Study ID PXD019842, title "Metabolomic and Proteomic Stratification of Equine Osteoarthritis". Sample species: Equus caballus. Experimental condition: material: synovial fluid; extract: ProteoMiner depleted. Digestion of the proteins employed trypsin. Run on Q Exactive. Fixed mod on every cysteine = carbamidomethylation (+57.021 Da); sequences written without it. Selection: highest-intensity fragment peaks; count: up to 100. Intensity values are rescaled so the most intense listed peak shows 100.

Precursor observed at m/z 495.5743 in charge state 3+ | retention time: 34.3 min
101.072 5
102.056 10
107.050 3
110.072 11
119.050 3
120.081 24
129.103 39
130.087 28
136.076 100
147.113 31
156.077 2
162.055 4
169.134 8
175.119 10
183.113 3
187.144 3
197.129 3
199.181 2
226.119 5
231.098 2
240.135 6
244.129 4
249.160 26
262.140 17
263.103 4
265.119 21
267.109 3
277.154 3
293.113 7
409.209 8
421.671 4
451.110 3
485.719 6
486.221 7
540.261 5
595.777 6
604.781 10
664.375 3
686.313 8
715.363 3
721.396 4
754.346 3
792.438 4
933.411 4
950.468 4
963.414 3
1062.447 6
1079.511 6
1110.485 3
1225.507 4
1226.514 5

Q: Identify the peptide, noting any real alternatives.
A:
1. IYEENDRGVFDK: 0.99

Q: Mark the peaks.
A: {"imm E": 102.056, "imm F": 120.081, "y1-18": 129.103, "y1-17": 130.087, "imm Y": 136.076, "y1": 147.113, "y2-18": 244.129, "a2": 249.160, "y2": 262.140, "int(FD)": 263.103, "int(YE-28)": 265.119, "b2": 277.154, "int(YE)": 293.113, "y3": 409.209, "y9(2+)": 540.261, "y10-18(2+)": 595.777, "y10(2+)": 604.781, "y11(2+)": 686.313, "y6": 721.396, "y8": 950.468, "y9": 1079.511}

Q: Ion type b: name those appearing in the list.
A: b2.

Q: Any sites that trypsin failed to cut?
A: 1, on the C-terminal side of R7.